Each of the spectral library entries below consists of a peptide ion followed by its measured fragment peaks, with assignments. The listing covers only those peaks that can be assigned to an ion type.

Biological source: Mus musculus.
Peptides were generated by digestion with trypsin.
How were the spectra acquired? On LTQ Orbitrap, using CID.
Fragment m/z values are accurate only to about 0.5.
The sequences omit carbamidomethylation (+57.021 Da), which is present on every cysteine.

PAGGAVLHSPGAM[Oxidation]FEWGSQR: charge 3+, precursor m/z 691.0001
- 1281.6 (9) y11
- 987.8 (34) y19++
- 952.2 (100) y18++
- 943.2 (36) y18-H2O++
- 923.7 (8) y17++
- 909.6 (16) y7
- 859.7 (18) y15++
- 813.1 (10) b16++
- 809.8 (8) y14++
- 790.5 (15) b9
- 762.6 (12) y6 or a9
- 753.6 (12) y13++
- 719.8 (24) b15++
- 711.0 (8) b15-H2O++
- 703.5 (11) b8
- 675.5 (11) a8
- 655.5 (16) b14++
- 641.5 (52) y11++
- 634.3 (10) y5 iso1
- 633.4 (32) y5
- 582.0 (17) b13++
- 566.4 (8) b7
- 508.4 (10) b12++
- 453.3 (7) b6
- 447.4 (13) y4
How sure: 99%